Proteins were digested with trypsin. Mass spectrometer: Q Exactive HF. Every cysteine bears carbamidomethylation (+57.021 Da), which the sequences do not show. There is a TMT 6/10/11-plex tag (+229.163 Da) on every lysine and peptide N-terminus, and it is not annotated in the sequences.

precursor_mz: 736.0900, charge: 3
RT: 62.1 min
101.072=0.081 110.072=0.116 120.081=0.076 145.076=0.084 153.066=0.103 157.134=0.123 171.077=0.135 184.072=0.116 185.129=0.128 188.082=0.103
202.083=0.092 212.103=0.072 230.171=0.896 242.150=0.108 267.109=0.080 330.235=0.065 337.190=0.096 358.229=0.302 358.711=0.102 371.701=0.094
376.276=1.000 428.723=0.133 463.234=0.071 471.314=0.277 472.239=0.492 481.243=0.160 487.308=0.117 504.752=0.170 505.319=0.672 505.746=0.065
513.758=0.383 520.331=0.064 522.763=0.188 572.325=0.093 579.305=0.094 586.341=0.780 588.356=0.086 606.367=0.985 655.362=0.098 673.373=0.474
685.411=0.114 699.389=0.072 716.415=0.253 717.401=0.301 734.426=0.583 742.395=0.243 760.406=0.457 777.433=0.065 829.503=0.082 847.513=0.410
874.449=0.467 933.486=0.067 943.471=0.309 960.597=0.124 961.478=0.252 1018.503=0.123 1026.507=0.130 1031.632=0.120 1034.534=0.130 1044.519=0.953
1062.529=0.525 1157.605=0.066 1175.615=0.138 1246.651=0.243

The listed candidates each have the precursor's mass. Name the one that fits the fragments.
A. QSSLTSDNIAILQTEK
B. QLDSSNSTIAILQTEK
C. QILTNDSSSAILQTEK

The answer is B. Per candidate, the matched b and y ions number 11 for A, 17 for B and 11 for C.

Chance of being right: 90%
Ions assigned:
- y_1, 376.28
- y_2, 505.32
- y_3, 606.37
- y_4, 734.43
- y_5, 847.51
- y_6, 960.60
- y_7, 1031.63
- b_1, 358.23
- b_2, 471.31
- b_3, 586.34
- b_4, 673.37
- b_5, 760.41
- b_6, 874.45
- b_7, 961.48
- b_8, 1062.53
- b_9, 1175.62
- b_10, 1246.65
- y_2-18, 487.31
- y_3-18, 588.36
- y_4-18, 716.42
- y_4-17, 717.40
- y_4-18(2+), 358.71
- y_5-18, 829.50
- b_4-18, 655.36
- b_5-18, 742.40
- b_7-18, 943.47
- b_8-18, 1044.52
- b_9-18, 1157.61
- a_1, 330.24
- a_7, 933.49
- a_8, 1034.53
- int. IA-28, 157.13
- int. SN-18, 184.07
- int. IA, 185.13
- int. SN, 202.08
- int. LQ, 242.15
- int. LQTE, 472.24
- imm Q, 101.07
- cleaved tag, 230.17